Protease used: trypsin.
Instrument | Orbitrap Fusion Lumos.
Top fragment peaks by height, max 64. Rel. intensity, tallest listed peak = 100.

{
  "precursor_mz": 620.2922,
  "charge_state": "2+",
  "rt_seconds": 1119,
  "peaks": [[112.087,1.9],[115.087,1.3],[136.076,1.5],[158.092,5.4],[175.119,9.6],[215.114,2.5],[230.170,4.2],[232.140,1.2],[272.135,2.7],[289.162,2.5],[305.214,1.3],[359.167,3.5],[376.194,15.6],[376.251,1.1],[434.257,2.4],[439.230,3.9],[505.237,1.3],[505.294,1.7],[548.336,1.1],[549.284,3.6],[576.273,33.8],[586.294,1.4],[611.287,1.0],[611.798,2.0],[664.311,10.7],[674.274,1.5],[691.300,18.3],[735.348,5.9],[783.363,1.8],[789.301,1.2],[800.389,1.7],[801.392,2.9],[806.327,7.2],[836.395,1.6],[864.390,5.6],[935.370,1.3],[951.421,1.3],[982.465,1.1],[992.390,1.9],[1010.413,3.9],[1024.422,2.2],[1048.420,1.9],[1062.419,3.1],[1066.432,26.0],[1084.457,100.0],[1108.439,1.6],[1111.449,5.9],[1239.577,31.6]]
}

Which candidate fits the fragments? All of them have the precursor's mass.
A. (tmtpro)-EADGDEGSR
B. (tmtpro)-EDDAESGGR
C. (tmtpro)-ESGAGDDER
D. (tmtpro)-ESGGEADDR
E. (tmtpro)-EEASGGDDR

The answer is B. A count of matched b and y ions gives 4 for A, 14 for B, 3 for C, 3 for D and 3 for E.

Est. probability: 99%
Identified fragments: 112.087 (Imm-R-NH3), 158.092 (y1-NH3), 175.119 (y1), 215.114 (y2-NH3), 232.140 (y2), 272.135 (y3-NH3), 289.162 (y3), 305.214 (cleaved tag), 359.167 (y4-NH3), 376.194 (y4), 434.257 (b1), 505.237 (y5), 549.284 (b2), 576.273 (y6), 611.287 (prec-H2O^2), 664.311 (b3), 674.274 (y7-NH3), 691.300 (y7), 735.348 (b4), 789.301 (y8-NH3), 806.327 (y8), 836.395 (a5), 864.390 (b5), 951.421 (b6), 1239.577 (prec)